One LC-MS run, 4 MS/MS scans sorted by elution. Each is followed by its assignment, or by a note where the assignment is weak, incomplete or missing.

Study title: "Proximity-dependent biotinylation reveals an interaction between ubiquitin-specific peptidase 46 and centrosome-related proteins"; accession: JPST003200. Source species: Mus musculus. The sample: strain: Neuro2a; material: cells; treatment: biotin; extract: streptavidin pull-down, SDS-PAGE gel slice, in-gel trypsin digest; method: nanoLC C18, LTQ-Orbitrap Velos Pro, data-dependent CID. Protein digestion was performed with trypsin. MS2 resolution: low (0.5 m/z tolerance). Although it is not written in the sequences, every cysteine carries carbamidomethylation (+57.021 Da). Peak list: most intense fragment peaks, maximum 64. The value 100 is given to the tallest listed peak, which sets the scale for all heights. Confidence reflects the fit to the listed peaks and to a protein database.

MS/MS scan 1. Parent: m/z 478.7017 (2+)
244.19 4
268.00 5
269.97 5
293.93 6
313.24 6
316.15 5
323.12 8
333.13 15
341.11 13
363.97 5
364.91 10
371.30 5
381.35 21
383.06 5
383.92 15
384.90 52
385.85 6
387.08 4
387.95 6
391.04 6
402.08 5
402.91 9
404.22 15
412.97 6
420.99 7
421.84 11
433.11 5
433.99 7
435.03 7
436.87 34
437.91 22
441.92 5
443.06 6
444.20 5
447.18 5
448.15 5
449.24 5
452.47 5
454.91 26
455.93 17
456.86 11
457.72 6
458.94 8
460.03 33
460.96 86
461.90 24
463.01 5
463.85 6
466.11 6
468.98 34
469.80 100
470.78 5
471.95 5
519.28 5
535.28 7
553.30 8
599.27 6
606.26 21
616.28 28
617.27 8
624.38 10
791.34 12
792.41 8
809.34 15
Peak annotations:
y3 +GQE	333.13
y4 +A	404.22
y5 +D	519.28
y6 +P	616.28
b4	341.11
b6 +PD	553.30
b7 +A	624.38
b9 +GQ	809.34
y3-NH3	316.15
y6-NH3	599.27
b4-H2O	323.12
b6-H2O	535.28
b7-H2O	606.26
b9-H2O	791.34
a4	313.24
precursor-H2O(2+)	469.80
y6 13C	617.27
Leading candidate: [-17.0265]-QTGAPDAGQE (confident)
Mods: cyclisation to pyroglutamate on the N-terminus | Formula: C38H57N11O18 | Species: Mus musculus

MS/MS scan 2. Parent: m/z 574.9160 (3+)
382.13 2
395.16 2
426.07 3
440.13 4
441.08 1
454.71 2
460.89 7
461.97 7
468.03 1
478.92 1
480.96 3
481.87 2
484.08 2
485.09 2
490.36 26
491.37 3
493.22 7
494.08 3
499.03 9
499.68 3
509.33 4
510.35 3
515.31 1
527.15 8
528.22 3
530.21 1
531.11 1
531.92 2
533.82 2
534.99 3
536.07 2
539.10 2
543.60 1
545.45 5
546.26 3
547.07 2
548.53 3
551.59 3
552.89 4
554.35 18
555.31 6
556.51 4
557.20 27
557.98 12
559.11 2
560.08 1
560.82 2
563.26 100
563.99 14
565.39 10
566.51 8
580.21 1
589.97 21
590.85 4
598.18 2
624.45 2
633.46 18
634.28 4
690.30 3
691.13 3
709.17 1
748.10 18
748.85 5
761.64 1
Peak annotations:
y8(2+)	490.36
y9(2+) +Q	554.35
y10(2+) +A	589.97
y11(2+) +S	633.46
y13(2+) +DN	748.10
y13(3+)	499.03
b5-H2O	527.15
Leading candidate: EVDNSAQGCMHAFTR (confident)
Mods: only the fixed ones | Formula: C69H107N23O25S2 | Species: Mus musculus

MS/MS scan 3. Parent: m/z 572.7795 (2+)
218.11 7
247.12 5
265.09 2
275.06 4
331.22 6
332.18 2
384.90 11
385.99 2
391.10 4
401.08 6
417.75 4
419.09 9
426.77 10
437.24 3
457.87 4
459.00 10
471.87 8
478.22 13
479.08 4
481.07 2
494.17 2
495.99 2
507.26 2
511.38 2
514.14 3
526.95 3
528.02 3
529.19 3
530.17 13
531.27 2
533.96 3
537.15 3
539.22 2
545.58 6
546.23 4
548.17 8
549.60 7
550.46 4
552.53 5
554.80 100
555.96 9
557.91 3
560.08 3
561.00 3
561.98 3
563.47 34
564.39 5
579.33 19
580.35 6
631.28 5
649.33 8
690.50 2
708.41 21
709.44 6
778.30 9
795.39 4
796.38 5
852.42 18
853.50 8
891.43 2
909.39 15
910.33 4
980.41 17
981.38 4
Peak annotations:
y2 +AK	218.11
y3 +L	331.22
y5-NH3	548.17
y6-NH3	649.33
b7-H2O	796.38
b8-H2O	909.39
b9-H2O	980.41
precursor-H2O(2+)	563.47
b8-H2O 13C	910.33
b9-H2O 13C	981.38
Leading candidate: EEYGTFSLAK (leaning); or EYEGTFSLAK (doubtful)

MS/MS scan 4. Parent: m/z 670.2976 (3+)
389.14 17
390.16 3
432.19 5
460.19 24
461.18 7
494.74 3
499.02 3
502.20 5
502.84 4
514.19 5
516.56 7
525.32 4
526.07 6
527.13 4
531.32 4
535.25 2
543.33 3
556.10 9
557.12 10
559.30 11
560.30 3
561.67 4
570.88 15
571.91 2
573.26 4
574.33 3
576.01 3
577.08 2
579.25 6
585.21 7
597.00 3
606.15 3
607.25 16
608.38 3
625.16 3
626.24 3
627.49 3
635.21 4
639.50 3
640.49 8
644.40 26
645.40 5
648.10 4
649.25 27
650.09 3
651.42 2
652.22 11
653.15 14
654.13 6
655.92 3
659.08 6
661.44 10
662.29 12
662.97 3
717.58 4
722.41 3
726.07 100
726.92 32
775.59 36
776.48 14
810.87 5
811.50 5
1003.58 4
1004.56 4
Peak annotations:
y8	1003.58
y9(2+) +H	570.88
y10(2+) +F	644.40
y11(2+) +Y	726.07
y12(2+) +V	775.59
b3 +[-17.0265]-QYN	389.14
b4 +A	460.19
b5 +V	559.30
b6 +Y	722.41
b3 13C	390.16
b4 13C	461.18
b5 13C	560.30
Leading candidate: [-17.0265]-QYNAVYFHPDTFHCAR (fairly confident)
Mods: cyclisation to pyroglutamate on the N-terminus | Formula: C92H121N25O25S | Species: Mus musculus